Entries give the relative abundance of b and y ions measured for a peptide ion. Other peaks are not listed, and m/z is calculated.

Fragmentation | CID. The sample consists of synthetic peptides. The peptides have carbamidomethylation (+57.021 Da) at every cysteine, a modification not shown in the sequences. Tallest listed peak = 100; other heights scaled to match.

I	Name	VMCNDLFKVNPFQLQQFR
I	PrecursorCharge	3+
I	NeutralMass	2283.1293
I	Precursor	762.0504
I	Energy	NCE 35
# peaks
[231.116, 3] "b2"
[322.187, 4] "y2"
[346.198, 2] "y5 2+"
[391.147, 4] "b3"
[410.227, 3] "y6 2+"
[450.246, 7] "y3"
[483.761, 3] "y7 2+"
[504.736, 9] "b8 2+"
[532.288, 24] "y8 2+"
[554.270, 7] "b9 2+"
[578.305, 18] "y4"
[589.309, 10] "y9 2+"
[611.291, 14] "b10 2+"
[620.217, 9] "b5"
[638.844, 6] "y10 2+"
[659.818, 8] "b11 2+"
[691.389, 28] "y5"
[702.891, 25] "y11 2+"
[733.301, 54] "b6"
[733.352, 54] "b12 2+"
[776.425, 23] "y12 2+"
[797.381, 10] "b13 2+"
[819.447, 24] "y6"
[832.967, 20] "y13 2+"
[853.923, 10] "b14 2+"
[880.369, 9] "b7"
[890.481, 13] "y14 2+"
[947.502, 32] "y15 2+"
[966.516, 22] "y7"
[981.982, 9] "b16 2+"
[1008.464, 7] "b8"
[1027.517, 100] "y16 2+"
[1055.516, 11] "b17 2+"
[1063.568, 26] "y8"
[1093.038, 10] "y17 2+"
[1107.533, 10] "b9"
[1177.611, 5] "y9"
[1221.575, 17] "b10"
[1276.680, 1] "y10"
[1318.628, 1] "b11"
[1404.775, 1] "y11"
[1465.697, 2] "b12"
END

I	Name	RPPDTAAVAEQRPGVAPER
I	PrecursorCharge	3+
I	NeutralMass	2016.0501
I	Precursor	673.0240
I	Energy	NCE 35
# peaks
[201.111, 1] "y3 2+"
[254.161, 2] "b2"
[284.148, 1] "b5 2+"
[286.164, 1] "y5 2+"
[304.162, 1] "y2"
[351.214, 2] "b3"
[355.185, 2] "b7 2+"
[363.201, 2] "y7 2+"
[401.214, 5] "y3"
[404.719, 1] "b8 2+"
[440.238, 3] "b9 2+"
[441.251, 2] "y8 2+"
[466.241, 28] "b4"
[472.251, 5] "y4"
[505.281, 100] "y9 2+"
[567.289, 4] "b5"
[571.320, 3] "y5"
[605.320, 3] "y11 2+"
[628.341, 7] "y6"
[638.326, 8] "b6"
[646.839, 30] "b12 2+"
[690.373, 2] "y13 2+"
[709.363, 9] "b7"
[723.876, 1] "b14 2+"
[725.394, 42] "y7"
[773.410, 8] "b15 2+"
[776.416, 81] "y15 2+"
[808.431, 18] "b8"
[808.929, 18] "b16 2+"
[833.929, 20] "y16 2+"
[857.455, 3] "b17 2+"
[879.468, 8] "b9"
[881.495, 2] "y8"
[882.455, 16] "y17 2+"
[921.977, 75] "b18 2+"
[930.982, 79] "y18 2+"
[1008.511, 42] "b10"
[1009.554, 20] "y9"
[1136.569, 3] "b11"
[1138.596, 1] "y10"
[1292.671, 1] "b12"
[1379.739, 1] "y13"
END

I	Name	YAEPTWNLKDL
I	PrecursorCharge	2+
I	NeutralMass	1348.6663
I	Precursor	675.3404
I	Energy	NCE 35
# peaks
[235.108, 18] "b2"
[247.129, 5] "y2"
[364.150, 20] "b3"
[375.224, 12] "y3"
[445.243, 1] "y7 2+"
[461.203, 1] "b4"
[488.308, 7] "y4"
[493.769, 13] "y8 2+"
[552.280, 2] "b9 2+"
[558.290, 14] "y9 2+"
[562.251, 6] "b5"
[593.809, 2] "y10 2+"
[602.351, 12] "y5"
[609.793, 21] "b10 2+"
[748.330, 8] "b6"
[788.430, 8] "y6"
[862.373, 4] "b7"
[889.478, 4] "y7"
[975.457, 14] "b8"
[986.531, 100] "y8"
[1103.552, 10] "b9"
[1115.573, 18] "y9"
[1186.610, 2] "y10"
[1218.579, 2] "b10"
END

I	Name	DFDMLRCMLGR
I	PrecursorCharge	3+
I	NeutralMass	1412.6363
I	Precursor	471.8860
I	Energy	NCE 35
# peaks
[173.116, 1] "y3 2+"
[175.119, 4] "y1"
[232.140, 3] "y2"
[238.636, 1] "y4 2+"
[263.103, 11] "b2"
[318.651, 1] "y5 2+"
[345.224, 6] "y3"
[378.130, 5] "b3"
[389.681, 5] "b6 2+"
[396.702, 11] "y6 2+"
[453.244, 21] "y7 2+"
[476.265, 1] "y4"
[509.170, 2] "b4"
[518.764, 15] "y8 2+"
[535.217, 2] "b8 2+"
[576.278, 100] "y9 2+"
[591.759, 4] "b9 2+"
[620.270, 1] "b10 2+"
[622.254, 2] "b5"
[636.296, 4] "y5"
[649.812, 1] "y10 2+"
[778.355, 1] "b6"
[792.397, 1] "y6"
[938.386, 1] "b7"
[1069.426, 1] "b8"
END

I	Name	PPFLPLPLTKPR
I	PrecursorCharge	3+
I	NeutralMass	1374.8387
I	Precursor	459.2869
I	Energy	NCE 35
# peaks
[136.589, 1] "y2 2+"
[175.119, 1] "y1"
[195.113, 1] "b2"
[200.637, 1] "y3 2+"
[251.161, 3] "y4 2+"
[272.172, 10] "y2"
[307.703, 2] "y5 2+"
[342.181, 5] "b3"
[356.229, 100] "y6 2+"
[400.267, 9] "y3"
[412.771, 2] "y7 2+"
[455.265, 4] "b4"
[461.298, 1] "y8 2+"
[501.314, 50] "y4"
[517.840, 12] "y9 2+"
[552.318, 4] "b5"
[591.374, 19] "y10 2+"
[601.371, 1] "b11 2+"
[614.398, 16] "y5"
[639.900, 30] "y11 2+"
[665.402, 78] "b6"
[711.451, 31] "y6"
[762.455, 1] "b7"
[824.535, 1] "y7"
[875.539, 5] "b8"
[921.588, 5] "y8"
[976.587, 2] "b9"
[1034.672, 1] "y9"
END